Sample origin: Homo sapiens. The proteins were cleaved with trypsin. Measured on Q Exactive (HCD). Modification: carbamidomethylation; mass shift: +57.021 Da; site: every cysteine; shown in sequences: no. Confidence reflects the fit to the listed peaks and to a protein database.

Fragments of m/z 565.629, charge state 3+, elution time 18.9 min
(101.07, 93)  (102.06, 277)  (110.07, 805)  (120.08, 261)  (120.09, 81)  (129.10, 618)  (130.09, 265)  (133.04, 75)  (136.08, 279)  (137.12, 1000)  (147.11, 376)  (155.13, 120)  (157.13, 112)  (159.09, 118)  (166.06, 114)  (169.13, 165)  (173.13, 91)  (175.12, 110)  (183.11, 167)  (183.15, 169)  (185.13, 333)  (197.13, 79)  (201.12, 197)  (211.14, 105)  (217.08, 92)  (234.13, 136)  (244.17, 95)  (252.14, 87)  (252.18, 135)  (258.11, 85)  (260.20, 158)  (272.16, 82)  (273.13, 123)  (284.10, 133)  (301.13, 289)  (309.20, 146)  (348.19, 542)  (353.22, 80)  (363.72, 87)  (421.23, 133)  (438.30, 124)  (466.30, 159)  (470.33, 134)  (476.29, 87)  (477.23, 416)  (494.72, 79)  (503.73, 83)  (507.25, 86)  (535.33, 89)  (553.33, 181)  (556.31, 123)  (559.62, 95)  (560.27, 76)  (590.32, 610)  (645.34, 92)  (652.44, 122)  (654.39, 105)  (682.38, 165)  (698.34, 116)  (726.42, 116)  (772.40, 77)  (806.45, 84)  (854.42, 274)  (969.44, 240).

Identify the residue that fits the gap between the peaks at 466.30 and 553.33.
Here the gap is 87.03, a match for serine (S) with its residue mass of 87.03.

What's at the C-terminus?
Arginine (R)

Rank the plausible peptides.
R[+10.0083]VSISEGDDK[+8.0142]IEYR[+10.0083]
How sure: 0.99
Alternatives: none in contention

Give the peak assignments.
y1 (185.13) | y2 (348.19) | y3 (477.23) | y4 (590.32) | y5 (726.42) | y5 2+ (363.72) | y6 2+ (421.23) | y8 2+ (507.25) | b3 (353.22) | b4 (466.30) | b5 (553.33) | b6 (682.38) | b8 (854.42) | b9 (969.44) | b5-H2O (535.33) | a4 (438.30) | prec-H2O 3+ (559.62) | E immonium (102.06) | Y immonium (136.08)